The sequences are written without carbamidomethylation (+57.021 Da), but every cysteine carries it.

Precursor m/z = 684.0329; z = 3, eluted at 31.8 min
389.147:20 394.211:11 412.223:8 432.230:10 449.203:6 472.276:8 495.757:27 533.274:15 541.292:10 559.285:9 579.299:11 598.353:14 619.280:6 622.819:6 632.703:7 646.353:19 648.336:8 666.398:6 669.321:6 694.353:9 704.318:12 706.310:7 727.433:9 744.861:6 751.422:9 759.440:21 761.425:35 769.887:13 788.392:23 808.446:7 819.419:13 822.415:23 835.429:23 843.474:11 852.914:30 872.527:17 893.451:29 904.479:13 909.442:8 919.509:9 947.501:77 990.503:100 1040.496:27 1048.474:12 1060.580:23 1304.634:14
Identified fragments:
y3 +YLH 432.230
y4 +F 579.299
y7 +GSV 822.415
y8 +A 893.451
y9 +P 990.503
y9^2+ 495.757
b6 598.353
b7 +Y 761.425
b8 +W 947.501
b9 +I 1060.580
a8 919.509
int PAGSV 412.223
int GDIY 449.203
int PAGSVF 559.285
Top hit: LKAGDIYWIPAGSVFYLH [90%]
Modifications: none
Formula: C101H144N22O24
Monoisotopic mass: 2049.0724 Da
Error: +2.2 ppm
Explained intensity: 48%
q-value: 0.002
Precursor neutral mass: 2049.077 Da
Specificity: one end was not made by the enzyme
Stretches of unproven order: L1-I6, G12-V14, Y16-H18

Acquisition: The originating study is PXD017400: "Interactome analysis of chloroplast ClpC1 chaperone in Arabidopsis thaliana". The sample originates from Arabidopsis thaliana. The sample was digested using trypsin. The mass spectrometer was Q Exactive.